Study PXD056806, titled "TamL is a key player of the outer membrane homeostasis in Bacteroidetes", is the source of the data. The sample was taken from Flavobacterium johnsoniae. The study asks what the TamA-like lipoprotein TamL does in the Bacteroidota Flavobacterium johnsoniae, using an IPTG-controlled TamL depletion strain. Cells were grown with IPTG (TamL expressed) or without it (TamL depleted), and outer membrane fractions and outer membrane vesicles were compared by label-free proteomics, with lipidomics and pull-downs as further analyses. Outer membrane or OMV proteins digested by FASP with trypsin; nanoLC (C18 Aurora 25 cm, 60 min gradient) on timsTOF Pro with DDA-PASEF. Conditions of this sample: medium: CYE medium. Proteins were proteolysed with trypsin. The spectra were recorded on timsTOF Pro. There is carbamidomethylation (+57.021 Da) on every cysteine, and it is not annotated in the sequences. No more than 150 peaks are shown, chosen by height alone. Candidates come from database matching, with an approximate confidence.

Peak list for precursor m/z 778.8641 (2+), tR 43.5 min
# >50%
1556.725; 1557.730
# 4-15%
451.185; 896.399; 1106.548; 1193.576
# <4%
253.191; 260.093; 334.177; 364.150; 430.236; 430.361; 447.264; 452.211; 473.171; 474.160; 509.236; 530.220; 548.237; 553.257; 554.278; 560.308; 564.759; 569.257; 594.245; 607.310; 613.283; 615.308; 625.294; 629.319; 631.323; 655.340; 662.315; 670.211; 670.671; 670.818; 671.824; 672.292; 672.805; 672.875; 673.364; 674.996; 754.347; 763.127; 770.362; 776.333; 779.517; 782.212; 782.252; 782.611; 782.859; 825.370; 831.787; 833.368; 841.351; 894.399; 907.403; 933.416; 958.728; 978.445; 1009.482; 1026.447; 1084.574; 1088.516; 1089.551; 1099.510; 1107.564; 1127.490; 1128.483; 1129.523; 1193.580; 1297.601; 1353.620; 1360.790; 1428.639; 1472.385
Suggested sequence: SEFSPLASNATPEGK + a sodium ion in place of a proton (+21.982 Da) (site open)
Confidence in the match: 0.90
Close rivals: none in contention
Assignments: b3 = 364.150, b4 = 451.185, y4 = 452.211, b5-H2O = 530.220, b5 = 548.237, y5 = 553.257, y13-NH3++ = 662.315, y13++ = 670.818, prec-NH3++ = 770.362, y8 = 825.370, y9 = 896.399, b9 = 933.416, y10 = 1009.482, y11-H2O = 1088.516, y11 = 1106.548, y12 = 1193.576, prec = 1556.725, prec isotope = 1557.730